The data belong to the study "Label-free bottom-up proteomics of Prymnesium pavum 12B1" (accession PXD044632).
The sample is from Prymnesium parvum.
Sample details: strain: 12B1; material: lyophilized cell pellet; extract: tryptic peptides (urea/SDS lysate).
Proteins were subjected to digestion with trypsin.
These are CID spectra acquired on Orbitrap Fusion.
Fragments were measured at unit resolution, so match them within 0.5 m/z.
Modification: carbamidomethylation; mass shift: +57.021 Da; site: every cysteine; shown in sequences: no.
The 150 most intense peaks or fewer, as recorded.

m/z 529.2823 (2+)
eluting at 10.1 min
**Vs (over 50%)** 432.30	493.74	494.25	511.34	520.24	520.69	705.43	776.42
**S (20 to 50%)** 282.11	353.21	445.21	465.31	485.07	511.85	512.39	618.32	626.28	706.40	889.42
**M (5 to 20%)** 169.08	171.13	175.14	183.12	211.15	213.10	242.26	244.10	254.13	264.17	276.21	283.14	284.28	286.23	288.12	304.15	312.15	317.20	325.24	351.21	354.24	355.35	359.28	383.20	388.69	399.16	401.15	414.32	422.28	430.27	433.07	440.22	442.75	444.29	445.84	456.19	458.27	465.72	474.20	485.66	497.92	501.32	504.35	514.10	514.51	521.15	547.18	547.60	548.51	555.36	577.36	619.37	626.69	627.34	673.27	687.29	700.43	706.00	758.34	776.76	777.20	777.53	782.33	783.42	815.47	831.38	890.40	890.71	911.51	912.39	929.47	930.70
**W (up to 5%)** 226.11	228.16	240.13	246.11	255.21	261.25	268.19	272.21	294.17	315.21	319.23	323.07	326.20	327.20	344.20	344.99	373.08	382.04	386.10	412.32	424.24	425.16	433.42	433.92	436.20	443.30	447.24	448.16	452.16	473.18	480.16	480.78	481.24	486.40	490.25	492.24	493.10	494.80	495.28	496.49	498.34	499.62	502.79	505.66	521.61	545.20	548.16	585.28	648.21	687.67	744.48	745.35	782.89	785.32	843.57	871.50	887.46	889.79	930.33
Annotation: 169.08 (b2), 264.17 (b3-18), 276.21 (y2), 282.11 (b3), 325.24 (a4), 353.21 (b4), 354.24 (b4 13C), 388.69 (y7^2), 422.28 (b5-18), 432.30 (y3), 440.22 (b5), 445.21 (y8^2), 493.74 (y9^2), 511.34 (b6), 520.69 (precursor-18^2), 547.18 (y4), 618.32 (y5), 626.28 (b7), 705.43 (y6), 758.34 (y7-18), 776.42 (y7), 782.33 (b8), 871.50 (y8-18), 889.42 (y8), 911.51 (b9)
Top hit: APLASADREK
Match probability: 0.99
PTMs: none
Calculated monoisotopic mass: 1056.5564 Da
Cleavages seen: 9 of 9
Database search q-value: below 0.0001
Protein: Piwi domain-containing protein (AB1Y20_020427, A0AB34JTE9)
Protein positions: 21-30
Measured neutral mass: 1056.550 Da
Order taken from the database: none